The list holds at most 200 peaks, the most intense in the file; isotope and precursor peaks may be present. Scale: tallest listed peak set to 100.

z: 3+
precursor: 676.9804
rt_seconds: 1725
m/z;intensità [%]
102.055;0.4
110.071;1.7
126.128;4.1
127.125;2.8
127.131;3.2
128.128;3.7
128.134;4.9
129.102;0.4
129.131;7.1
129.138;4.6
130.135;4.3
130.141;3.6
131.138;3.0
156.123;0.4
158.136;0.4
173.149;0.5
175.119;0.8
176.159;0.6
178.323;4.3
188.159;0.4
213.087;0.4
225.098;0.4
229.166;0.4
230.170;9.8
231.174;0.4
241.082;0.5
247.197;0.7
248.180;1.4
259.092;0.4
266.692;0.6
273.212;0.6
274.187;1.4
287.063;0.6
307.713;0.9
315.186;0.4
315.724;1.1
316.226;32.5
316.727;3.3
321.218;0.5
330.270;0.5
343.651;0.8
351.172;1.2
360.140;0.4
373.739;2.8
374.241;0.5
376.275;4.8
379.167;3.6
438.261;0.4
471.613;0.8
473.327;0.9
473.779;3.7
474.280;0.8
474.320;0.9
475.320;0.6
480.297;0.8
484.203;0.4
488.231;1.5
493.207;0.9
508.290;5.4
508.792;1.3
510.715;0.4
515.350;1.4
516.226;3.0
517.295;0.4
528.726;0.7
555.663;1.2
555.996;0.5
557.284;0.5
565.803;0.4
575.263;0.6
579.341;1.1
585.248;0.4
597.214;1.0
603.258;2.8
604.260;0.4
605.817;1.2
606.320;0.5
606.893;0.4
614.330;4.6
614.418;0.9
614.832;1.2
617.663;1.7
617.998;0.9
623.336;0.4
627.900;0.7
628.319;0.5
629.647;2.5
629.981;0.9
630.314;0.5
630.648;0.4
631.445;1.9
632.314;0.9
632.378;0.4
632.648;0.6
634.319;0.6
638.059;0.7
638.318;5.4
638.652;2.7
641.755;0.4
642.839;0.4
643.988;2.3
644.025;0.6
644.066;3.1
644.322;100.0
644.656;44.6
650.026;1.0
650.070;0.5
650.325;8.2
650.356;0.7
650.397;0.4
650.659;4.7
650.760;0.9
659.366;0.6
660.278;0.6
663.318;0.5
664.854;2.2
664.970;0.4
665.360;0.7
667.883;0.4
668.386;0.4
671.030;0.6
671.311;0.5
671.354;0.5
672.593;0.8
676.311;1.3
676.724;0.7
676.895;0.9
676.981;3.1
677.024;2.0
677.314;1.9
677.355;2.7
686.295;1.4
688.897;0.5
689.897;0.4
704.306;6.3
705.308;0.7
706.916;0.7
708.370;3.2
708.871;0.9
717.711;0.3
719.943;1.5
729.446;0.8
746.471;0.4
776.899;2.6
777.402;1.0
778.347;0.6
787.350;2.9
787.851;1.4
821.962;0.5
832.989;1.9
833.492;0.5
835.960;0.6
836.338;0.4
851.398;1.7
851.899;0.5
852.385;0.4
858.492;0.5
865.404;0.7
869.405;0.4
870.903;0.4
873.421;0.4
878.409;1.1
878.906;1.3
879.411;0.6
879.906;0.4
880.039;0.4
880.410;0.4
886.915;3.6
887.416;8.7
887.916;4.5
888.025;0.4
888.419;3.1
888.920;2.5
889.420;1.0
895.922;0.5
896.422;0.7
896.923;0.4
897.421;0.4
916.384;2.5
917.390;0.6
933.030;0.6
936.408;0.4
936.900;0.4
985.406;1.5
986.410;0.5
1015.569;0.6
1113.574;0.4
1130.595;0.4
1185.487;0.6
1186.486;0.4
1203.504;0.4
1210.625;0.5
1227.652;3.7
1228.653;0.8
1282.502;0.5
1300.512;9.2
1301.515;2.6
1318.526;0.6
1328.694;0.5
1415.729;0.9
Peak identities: y1 = 376.275, y2++ = 266.692, y3 = 631.445, y3++ = 316.226, y4 = 746.471, y4++ = 373.739, y5++ = 438.261, y6++ = 473.779, y9++ = 663.318, b1 = 379.167, b2 = 516.226, b3 = 603.258, b4 = 704.306, b6 = 916.384, y2-NH3 = 515.350, y3-NH3 = 614.418, y3-NH3++ = 307.713, y4-NH3 = 729.446, y5-NH3 = 858.492, y7-H3PO4 = 1015.569, y7-H3PO4++ = 508.290, y8-H3PO4 = 1130.595, y8-H3PO4++ = 565.803, y9-H3PO4 = 1227.652, y9-H3PO4++ = 614.330, y10-H3PO4 = 1328.694, y10-H3PO4++ = 664.854, y11-H3PO4 = 1415.729, y11-H3PO4++ = 708.370, y12-H3PO4++ = 776.899, b3-H2O = 585.248, b4-H2O = 686.295, b4-H2O++ = 343.651, b7-H3PO4 = 985.406, b7-H3PO4++ = 493.207, b8-H3PO4++ = 528.726, b9-H3PO4 = 1185.487, b10-H3PO4 = 1300.512, b10-H3PO4++ = 650.760, b12-H3PO4++ = 778.347, a1 = 351.172, a2 = 488.231, a3 = 575.263, a4 = 676.311, prec-H3PO4+++ = 644.322, prec-NH3+++ = 671.311, prec+++ = 676.981, int PD = 213.087, int HS = 225.098, imm. E = 102.055, imm. H = 110.071, intact tag = 230.170, reporter = 126.128, reporter = 127.125, reporter = 127.131, reporter = 128.128, reporter = 128.134, reporter = 129.131, reporter = 129.138, reporter = 130.135, reporter = 130.141, reporter = 131.138, intact tag isotope = 231.174, y3++ isotope = 316.727, y4++ isotope = 374.241, y6++ isotope = 474.280, y7-H3PO4++ isotope = 508.792, b3 isotope = 604.260, y9-H3PO4++ isotope = 614.832, prec-H3PO4+++ isotope = 644.656, y10-H3PO4++ isotope = 665.360, prec+++ isotope = 677.314, b4 isotope = 705.308, y11-H3PO4++ isotope = 708.871, y12-H3PO4++ isotope = 777.402, b6 isotope = 917.390, b7-H3PO4 isotope = 986.410, b9-H3PO4 isotope = 1186.486, y9-H3PO4 isotope = 1228.653, b10-H3PO4 isotope = 1301.515
Rank 1: [TMT6plex]-C[Methylthio]HSTPDS[Phospho]AEDVRK[TMT6plex]
P(correct): 99%
Modified residues: a TMT 6/10/11-plex tag on the N-terminus, methylthio (MMTS) blocking on C1, phosphorylation on S7 and a TMT 6/10/11-plex tag on K13 | Formula: C74[13C]8H136N21[15N]2O30PS2 | Source protein: Alpha-2-HS-glycoprotein (Ahsg, P29699) | Protein's organism: Mus musculus | Precursor neutral mass: 2027.919 Da

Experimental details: Origin (species): Mus musculus. Conditions of this sample: strain: C57BL/6J; material: quadriceps muscle; extract: TiO2 phosphopeptide enrichment (acetyl-lysine flow-through); sex: female; mixed groups: young, aged, aged + Corylin, pooled reference. Protease: trypsin. For these measurements the instrument was Orbitrap Fusion Lumos.